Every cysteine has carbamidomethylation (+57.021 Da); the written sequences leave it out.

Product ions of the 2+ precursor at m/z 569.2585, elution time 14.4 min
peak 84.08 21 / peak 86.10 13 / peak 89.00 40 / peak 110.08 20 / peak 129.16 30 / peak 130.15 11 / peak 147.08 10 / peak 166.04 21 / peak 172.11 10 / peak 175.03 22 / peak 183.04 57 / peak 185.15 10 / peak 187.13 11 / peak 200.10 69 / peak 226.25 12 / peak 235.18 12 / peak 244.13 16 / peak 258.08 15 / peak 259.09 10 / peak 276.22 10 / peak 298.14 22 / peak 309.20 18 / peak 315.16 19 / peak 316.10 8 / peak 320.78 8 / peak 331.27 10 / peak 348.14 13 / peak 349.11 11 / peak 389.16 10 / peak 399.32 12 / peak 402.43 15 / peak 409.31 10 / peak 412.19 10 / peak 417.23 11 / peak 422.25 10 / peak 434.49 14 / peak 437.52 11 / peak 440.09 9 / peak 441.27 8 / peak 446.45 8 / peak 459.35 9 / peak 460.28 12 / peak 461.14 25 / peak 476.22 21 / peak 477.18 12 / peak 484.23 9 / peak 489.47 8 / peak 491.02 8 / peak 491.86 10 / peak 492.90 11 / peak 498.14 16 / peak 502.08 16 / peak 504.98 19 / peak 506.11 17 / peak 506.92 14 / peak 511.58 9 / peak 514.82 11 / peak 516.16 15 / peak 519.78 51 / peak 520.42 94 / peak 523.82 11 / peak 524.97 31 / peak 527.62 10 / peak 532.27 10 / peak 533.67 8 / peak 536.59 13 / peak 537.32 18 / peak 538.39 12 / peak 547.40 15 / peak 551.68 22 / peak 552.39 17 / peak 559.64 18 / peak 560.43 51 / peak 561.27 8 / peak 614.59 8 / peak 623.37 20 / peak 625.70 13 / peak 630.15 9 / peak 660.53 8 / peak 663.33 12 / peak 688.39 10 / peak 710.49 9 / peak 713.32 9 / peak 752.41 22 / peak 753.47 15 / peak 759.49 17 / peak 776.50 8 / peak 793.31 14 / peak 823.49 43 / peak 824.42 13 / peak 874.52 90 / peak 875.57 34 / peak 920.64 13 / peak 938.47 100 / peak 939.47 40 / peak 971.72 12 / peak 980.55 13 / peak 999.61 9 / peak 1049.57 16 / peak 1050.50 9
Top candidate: AQDAEM[+15.9949]SLEK (99%)
Calculated mass: 1136.5020 Da | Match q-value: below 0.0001 | Protein match: Guanylate-binding protein (TGME49_310220, S8G3K6) | Protein positions: 1305-1314 | Order not shown by the fragments: A1-Q2
Labelled peaks: 147.08 [y1], 276.22 [y2], 389.16 [y3], 476.22 [y4], 623.37 [y5], 752.41 [y6], 823.49 [y7], 938.47 [y8], 200.10 [b2], 315.16 [b3], 129.16 [y1-H2O], 524.97 [y9-H2O 2+], 183.04 [b2-NH3], 298.14 [b3-NH3], 172.11 [a2], 560.43 [precursor-H2O 2+], 86.10 [immonium L/I], 824.42 [y7 M+1], 939.47 [y8 M+1]

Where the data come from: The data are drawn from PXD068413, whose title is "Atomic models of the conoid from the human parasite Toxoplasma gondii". Sample source (organism): Toxoplasma gondii. Protease for the digest: trypsin. The mass spectrometer was Orbitrap Eclipse. Fragment masses are of low resolution, good to about 0.5 m/z.